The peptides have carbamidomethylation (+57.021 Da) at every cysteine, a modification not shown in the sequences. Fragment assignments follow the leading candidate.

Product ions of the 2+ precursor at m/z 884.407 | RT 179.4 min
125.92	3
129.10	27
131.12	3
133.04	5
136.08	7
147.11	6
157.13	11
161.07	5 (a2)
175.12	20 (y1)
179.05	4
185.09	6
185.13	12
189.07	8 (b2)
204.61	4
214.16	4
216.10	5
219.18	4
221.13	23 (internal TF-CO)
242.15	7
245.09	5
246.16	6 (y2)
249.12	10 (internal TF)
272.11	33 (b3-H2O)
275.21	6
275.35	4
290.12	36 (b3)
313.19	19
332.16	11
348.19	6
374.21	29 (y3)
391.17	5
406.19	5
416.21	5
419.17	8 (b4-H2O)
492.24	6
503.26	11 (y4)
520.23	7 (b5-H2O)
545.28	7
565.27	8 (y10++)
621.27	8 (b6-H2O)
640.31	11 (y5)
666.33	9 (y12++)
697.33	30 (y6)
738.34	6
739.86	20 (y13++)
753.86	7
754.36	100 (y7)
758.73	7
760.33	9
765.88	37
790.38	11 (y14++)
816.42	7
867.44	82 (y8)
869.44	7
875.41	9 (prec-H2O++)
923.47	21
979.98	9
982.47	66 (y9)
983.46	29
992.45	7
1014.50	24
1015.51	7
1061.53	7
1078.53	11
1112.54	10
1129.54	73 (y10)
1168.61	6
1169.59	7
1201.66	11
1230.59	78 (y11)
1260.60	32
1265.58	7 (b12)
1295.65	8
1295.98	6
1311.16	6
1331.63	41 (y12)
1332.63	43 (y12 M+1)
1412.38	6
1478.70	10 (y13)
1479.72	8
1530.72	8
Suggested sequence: GMTFTTFDLGGHEQAR [99%]

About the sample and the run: organism=Homo sapiens. The sample: material: peripheral blood mononuclear cell nuclear extract; treatment: none (nuclear proteome); extract: nuclear extract, FASP digest; method: label-free, SAX fractionation; fraction: SAX pH 8. Fragmentation type: HCD.